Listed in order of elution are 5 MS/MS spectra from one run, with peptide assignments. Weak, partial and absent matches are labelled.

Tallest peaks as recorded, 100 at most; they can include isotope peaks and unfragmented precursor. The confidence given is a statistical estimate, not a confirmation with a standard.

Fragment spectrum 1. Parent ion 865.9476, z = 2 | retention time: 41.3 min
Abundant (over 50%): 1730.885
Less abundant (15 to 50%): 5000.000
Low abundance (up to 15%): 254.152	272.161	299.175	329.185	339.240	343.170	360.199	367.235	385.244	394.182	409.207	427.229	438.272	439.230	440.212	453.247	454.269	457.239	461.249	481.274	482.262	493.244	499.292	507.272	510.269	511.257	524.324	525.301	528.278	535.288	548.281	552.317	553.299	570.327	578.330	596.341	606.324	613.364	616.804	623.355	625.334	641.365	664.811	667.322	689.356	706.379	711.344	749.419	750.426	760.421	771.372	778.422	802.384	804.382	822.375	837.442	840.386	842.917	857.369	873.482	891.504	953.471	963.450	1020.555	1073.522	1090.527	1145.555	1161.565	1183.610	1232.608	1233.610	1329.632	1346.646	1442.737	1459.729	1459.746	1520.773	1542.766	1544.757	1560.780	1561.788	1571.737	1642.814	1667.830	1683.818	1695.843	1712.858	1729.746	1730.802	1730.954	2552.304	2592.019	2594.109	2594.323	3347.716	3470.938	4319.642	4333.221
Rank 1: GITINAAHIEYSTANR
Confidence: confident
Modifications: none | Share of listed intensity explained: 66% | Bond coverage: 14 of 15
Peaks accounted for: 254.152 is b3-H2O | 272.161 is b3 | 299.175 is int INA | 329.185 is int TIN | 343.170 is y3-NH3 | 360.199 is y3 | 367.235 is b4-H2O | 385.244 is b4 | 394.182 is int NAAH | 461.249 is y4 | 481.274 is b5-H2O | 482.262 is b5-NH3 | 499.292 is b5 | 548.281 is y5 | 552.317 is b6-H2O | 553.299 is b6-NH3 | 570.327 is b6 | 613.364 is a7 | 616.804 is y11^2 | 623.355 is b7-H2O | 641.365 is b7 | 711.344 is y6 | 750.426 is a8 | 778.422 is b8 | 822.375 is y7-H2O | 837.442 is y15^2 | 840.386 is y7 | 891.504 is b9 | 953.471 is y8 | 1020.555 is b10 | 1090.527 is y9 | 1161.565 is y10 | 1183.610 is b11 | 1232.608 is y11 | 1233.610 is y11 M+1 | 1329.632 is y12-NH3 | 1346.646 is y12 | 1442.737 is b14 | 1459.729 is y13 | 1542.766 is y14-H2O | 1560.780 is y14 | 1561.788 is y14 M+1 | 1730.885 is p

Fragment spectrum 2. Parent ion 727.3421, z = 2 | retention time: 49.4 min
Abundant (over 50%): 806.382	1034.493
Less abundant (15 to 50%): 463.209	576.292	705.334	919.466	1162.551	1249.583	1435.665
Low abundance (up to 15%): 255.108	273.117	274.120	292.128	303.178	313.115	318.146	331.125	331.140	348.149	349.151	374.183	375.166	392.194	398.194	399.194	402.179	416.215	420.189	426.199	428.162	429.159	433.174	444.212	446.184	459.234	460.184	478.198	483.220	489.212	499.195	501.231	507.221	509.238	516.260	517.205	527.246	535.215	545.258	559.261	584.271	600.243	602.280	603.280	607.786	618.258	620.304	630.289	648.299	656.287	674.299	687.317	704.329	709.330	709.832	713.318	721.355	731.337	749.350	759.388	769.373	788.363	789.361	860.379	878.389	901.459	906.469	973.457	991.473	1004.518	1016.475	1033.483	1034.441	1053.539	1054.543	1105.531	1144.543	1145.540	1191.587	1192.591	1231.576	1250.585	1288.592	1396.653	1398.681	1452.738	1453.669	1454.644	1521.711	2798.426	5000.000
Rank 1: GFSGADLTEIC[+57.0215]QR
Confidence: confident
Modifications: carbamidomethylation on C11 | Share of listed intensity explained: 74% | Bond coverage: 11 of 12
Peaks accounted for: 274.120 is int IC[+57.0215] | 292.128 is b3 | 303.178 is y2 | 331.125 is int SGAD | 331.140 is b4-H2O | 392.194 is a5 | 402.179 is b5-H2O | 420.189 is b5 | 446.184 is y3-NH3 | 463.209 is y3 | 507.221 is a6 | 509.238 is y8-NH3^2 | 517.205 is b6-H2O | 535.215 is b6 | 559.261 is y4-NH3 | 576.292 is y4 | 620.304 is a7 | 630.289 is b7-H2O | 648.299 is b7 | 705.334 is y5 | 721.355 is a8 | 731.337 is b8-H2O | 749.350 is b8 | 806.382 is y6 | 860.379 is b9-H2O | 878.389 is b9 | 901.459 is y7-H2O | 919.466 is y7 | 973.457 is b10-H2O | 991.473 is b10 | 1016.475 is y8-H2O | 1034.493 is y8 | 1105.531 is y9 | 1144.543 is y10-H2O | 1145.540 is y10-H2O M+1 | 1162.551 is y10 | 1231.576 is y11-H2O | 1249.583 is y11 | 1250.585 is y11 M+1 | 1396.653 is y12 | 1453.669 is p

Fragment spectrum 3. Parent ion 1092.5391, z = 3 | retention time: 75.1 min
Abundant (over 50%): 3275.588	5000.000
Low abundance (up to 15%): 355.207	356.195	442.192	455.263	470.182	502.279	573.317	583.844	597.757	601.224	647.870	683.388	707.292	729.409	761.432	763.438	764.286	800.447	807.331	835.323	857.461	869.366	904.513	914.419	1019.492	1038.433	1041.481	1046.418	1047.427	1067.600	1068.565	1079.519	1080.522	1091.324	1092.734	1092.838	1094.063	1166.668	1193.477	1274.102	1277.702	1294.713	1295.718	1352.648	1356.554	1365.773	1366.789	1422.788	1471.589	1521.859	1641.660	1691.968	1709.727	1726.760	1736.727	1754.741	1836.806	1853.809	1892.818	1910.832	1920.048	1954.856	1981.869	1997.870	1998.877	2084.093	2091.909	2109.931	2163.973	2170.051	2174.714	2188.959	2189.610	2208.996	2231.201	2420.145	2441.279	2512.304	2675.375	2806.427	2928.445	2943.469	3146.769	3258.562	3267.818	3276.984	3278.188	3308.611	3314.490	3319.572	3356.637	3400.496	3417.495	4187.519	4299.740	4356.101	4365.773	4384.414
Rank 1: GGSMHMYAPNFYGGNGIVGAQVPLGAGVAFAHK
Confidence: possible
Peaks accounted for: 355.207 is y3 | 470.182 is b5 | 502.279 is y4 | 573.317 is y5 | 583.844 is y12^2 | 601.224 is b6 | 647.870 is y13^2 | 683.388 is y14^2 | 707.292 is b13^2 | 729.409 is y7 | 761.432 is y16^2 | 764.286 is b7 | 800.447 is y8 | 807.331 is a8 | 835.323 is b8 | 857.461 is y9 | 869.366 is b17-NH3^2 | 1046.418 is b10 | 1047.427 is b10 M+1 | 1067.600 is y11 | 1166.668 is y12 | 1193.477 is b11 | 1274.102 is b26^2 | 1277.702 is y13-NH3 | 1356.554 is b12 | 1365.773 is y14 | 1422.788 is y15 | 1521.859 is y16 | 1641.660 is b16 | 1691.968 is y18 | 1736.727 is b17-H2O | 1754.741 is b17 | 1853.809 is b18 | 1892.818 is b19-H2O | 1910.832 is b19 | 1920.048 is y21 | 1981.869 is b20 | 2091.909 is b21-H2O | 2109.931 is b21 | 2208.996 is b22 | 2441.279 is y25 | 2512.304 is y26 | 2675.375 is y27 | 2806.427 is y28 | 2943.469 is y29 | 3275.588 is p

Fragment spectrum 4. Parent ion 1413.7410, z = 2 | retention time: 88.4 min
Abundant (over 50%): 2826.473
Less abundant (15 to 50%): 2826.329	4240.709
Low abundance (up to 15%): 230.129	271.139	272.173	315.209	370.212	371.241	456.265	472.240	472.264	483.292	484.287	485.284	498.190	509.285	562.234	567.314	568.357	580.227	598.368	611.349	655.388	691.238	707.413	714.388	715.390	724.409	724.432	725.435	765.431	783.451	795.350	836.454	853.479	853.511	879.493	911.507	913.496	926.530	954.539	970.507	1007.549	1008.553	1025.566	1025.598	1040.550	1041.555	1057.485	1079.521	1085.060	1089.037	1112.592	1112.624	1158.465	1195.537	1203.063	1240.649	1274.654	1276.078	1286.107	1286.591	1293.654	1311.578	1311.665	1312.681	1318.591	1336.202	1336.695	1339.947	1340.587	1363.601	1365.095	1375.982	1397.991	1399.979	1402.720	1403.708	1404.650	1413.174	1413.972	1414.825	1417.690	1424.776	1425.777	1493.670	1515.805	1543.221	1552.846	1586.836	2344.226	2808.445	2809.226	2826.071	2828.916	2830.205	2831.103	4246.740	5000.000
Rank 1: GVNVIQLETASGAAIQSFEGAQGINVPR
Confidence: confident
Modifications: none | Share of listed intensity explained: 59% | Bond coverage: 21 of 27
Peaks accounted for: 271.139 is b3 | 272.173 is y2 | 370.212 is b4 | 371.241 is y3 | 483.292 is b5 | 485.284 is y4 | 598.368 is y5 | 611.349 is b6 | 655.388 is y6 | 707.413 is b7-NH3 | 724.432 is b7 | 725.435 is b7 M+1 | 783.451 is y7 | 836.454 is b8-NH3 | 853.479 is b8 | 911.507 is y9 | 926.530 is a9 | 954.539 is b9 | 1007.549 is b10-H2O | 1008.553 is b10-H2O M+1 | 1025.566 is b10 | 1040.550 is y10 | 1041.555 is y10 M+1 | 1112.592 is b11 | 1240.649 is b13 | 1274.654 is y12 | 1402.720 is y13 | 1424.776 is b15 | 1425.777 is b15 M+1 | 1515.805 is y14 | 1552.846 is b16 | 1586.836 is y15 | 2344.226 is y23 | 2826.473 is p

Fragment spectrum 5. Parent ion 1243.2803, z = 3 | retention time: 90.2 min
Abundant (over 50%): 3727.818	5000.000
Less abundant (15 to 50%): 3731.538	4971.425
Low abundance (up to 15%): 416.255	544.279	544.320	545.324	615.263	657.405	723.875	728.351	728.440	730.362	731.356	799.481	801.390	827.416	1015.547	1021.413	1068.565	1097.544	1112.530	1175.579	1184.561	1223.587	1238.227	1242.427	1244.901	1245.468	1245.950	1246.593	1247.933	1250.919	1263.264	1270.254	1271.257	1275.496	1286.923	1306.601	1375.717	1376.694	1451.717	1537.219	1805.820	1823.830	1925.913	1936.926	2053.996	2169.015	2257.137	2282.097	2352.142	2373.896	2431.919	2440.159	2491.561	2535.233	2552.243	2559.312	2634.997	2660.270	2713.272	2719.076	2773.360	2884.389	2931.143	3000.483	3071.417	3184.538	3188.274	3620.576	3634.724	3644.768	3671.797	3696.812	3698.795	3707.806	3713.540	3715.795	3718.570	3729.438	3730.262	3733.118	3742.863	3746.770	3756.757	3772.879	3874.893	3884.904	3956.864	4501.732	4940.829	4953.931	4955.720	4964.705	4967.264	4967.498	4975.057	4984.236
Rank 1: LGDDVDLVQIGNETHGYVGADLASLC[+57.0215]SEAALQQIR
Confidence: unlikely
Runners-up: LGDDVDLVQIGNETHGYVGADIASLC[+57.0215]SEAALQQIR (unlikely)
Peaks accounted for, taking the likeliest candidate: 416.255 is y3 | 544.320 is y4 | 615.263 is b6 | 657.405 is y5 | 723.875 is y13^2 | 728.351 is b7 | 728.440 is y6 | 799.481 is y7 | 827.416 is b8 | 1015.547 is y9 | 1068.565 is b10 | 1175.579 is y10 | 1375.717 is y12 | 1451.717 is b14-H2O | 1925.913 is b18 | 2053.996 is b20 | 2169.015 is b21 | 2282.097 is b22 | 2440.159 is b24 | 2535.233 is b25-H2O | 2660.270 is y25 | 2713.272 is b26 | 2773.360 is y26 | 2884.389 is y27-NH3 | 3000.483 is y28 | 3071.417 is b30 | 3184.538 is b31 | 3727.818 is p

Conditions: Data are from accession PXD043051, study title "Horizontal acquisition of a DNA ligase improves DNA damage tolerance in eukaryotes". Organism of origin: Adineta vaga. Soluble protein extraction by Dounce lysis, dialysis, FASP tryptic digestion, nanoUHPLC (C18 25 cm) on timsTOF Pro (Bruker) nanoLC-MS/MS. Recorded for this sample: material: whole animal soluble protein extract. The protease here was trypsin. Analysis was carried out on timsTOF Pro.